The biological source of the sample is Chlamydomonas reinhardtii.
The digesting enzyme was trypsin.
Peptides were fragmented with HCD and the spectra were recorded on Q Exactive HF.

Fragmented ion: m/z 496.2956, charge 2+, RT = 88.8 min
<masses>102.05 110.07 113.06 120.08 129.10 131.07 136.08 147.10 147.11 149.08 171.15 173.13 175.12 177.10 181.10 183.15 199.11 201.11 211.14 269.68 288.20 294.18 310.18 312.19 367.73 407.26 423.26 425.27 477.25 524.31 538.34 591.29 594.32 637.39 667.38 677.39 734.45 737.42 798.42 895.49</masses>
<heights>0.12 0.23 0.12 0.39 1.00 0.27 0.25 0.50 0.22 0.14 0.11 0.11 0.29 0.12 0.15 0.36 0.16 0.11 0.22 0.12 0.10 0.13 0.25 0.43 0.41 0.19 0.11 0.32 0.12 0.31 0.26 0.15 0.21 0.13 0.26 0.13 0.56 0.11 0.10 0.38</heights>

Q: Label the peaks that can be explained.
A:
129.10 y1-H2O
734.45 y6
312.19 internal PIT
367.73 y6++
524.31 y4
136.08 immonium Y
310.18 y2
147.11 y1
294.18 internal PIT-H2O
637.39 y5
423.26 y3

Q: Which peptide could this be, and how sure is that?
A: SGIPITLYK - 99%